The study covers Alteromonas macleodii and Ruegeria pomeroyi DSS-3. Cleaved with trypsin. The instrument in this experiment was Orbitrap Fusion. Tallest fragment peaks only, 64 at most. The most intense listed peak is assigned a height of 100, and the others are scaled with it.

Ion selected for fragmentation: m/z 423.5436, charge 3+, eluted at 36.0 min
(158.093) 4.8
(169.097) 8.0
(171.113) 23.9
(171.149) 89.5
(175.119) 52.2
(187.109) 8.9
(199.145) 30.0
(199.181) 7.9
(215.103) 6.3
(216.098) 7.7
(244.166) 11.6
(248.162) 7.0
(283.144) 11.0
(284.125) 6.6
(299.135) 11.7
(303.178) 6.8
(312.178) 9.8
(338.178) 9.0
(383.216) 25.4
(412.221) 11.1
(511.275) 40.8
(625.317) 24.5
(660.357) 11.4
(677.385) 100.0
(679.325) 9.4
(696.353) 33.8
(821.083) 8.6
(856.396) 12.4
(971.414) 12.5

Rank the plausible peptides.
VVVDC[+57.0215]ANGAAHR
P(correct): 99%

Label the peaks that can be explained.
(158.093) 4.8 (y1-NH3)
(169.097) 8.0 (?)
(171.113) 23.9 (?)
(171.149) 89.5 (a2)
(175.119) 52.2 (y1)
(187.109) 8.9 (int. VD-CO)
(199.145) 30.0 (b2)
(199.181) 7.9 (?)
(215.103) 6.3 (int. VD)
(216.098) 7.7 (?)
(244.166) 11.6 (?)
(248.162) 7.0 (?)
(283.144) 11.0 (?)
(284.125) 6.6 (?)
(299.135) 11.7 (?)
(303.178) 6.8 (?)
(312.178) 9.8 (y2)
(338.178) 9.0 (?)
(383.216) 25.4 (y3)
(412.221) 11.1 (?)
(511.275) 40.8 (y5)
(625.317) 24.5 (y6)
(660.357) 11.4 (?)
(677.385) 100.0 (?)
(679.325) 9.4 (y7-NH3)
(696.353) 33.8 (y7)
(821.083) 8.6 (?)
(856.396) 12.4 (?)
(971.414) 12.5 (y9)